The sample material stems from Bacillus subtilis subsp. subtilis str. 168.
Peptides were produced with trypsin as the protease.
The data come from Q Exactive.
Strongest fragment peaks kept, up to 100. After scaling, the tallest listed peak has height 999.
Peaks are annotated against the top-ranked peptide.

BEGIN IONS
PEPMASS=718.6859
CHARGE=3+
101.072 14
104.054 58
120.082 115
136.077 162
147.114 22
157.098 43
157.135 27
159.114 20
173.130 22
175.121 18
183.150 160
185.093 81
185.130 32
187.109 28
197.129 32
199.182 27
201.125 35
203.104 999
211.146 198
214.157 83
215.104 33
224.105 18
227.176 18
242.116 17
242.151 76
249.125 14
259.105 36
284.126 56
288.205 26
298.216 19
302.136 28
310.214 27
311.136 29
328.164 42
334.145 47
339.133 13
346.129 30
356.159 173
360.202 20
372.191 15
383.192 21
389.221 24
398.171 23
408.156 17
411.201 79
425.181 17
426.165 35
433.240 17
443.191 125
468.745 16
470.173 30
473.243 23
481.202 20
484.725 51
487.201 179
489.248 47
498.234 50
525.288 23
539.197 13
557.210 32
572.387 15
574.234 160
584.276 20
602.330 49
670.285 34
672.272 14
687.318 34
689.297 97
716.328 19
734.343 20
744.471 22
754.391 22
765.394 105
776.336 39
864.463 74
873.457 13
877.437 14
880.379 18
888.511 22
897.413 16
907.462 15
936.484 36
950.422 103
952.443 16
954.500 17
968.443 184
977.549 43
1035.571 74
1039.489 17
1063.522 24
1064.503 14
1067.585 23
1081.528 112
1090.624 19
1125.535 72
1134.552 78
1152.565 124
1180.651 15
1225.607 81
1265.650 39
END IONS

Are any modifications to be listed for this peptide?
Modifications to report: none.

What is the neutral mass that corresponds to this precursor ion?
Computed: 2153.036 Da. Method: (m/z − 1.00728) × 3.

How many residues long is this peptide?
It has 20 residues.

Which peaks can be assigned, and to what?
y2 +PS = 203.10, y3 +M = 334.15, y7 = 689.30, y8 +S = 776.34, b2 +QL = 242.15, b3 +F = 389.22, b6 +TED = 734.34, b7 +Y = 897.41, b8 +A = 968.44, b9 +L = 1081.53, b10 +A = 1152.57, b11 +L = 1265.65, y2-18 = 185.09, y5-18 = 487.20, y6-18 = 574.23, y7-17 = 672.27, b3-17 = 372.19, b4-17 = 473.24, b6-18 = 716.33, b7-17 = 880.38, b9-18 = 1063.52, b9-17 = 1064.50, b10-18 = 1134.55, a1 = 101.07, a2 = 214.16, int. AL-28 = 157.14, int. IS-28 = 173.13, int. AL = 185.13, int. LI-28 = 199.18, int. IS = 201.13, int. PSG-18 = 224.11, int. LI = 227.18, int. PSG = 242.12, int. FT = 249.13, int. SGN = 259.11, int. LAL = 298.22, int. TED = 346.13, int. PSGN = 356.16, imm. M = 104.05, imm. F = 120.08, imm. Y = 136.08

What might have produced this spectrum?
1. QLFTEDYALALISPSGNMPS, probability 99%

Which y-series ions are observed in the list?
y2, y3, y7 and y8.

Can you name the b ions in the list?
b2, b3, b6, b7, b8, b9, b10 and b11.

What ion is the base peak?
The ion y2 accounts for m/z 203.104: the last 2 residues (PS), charge 1+.

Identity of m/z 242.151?
The signal at m/z 242.151 corresponds to b2, namely the first 2 residues (QL), charge 1+.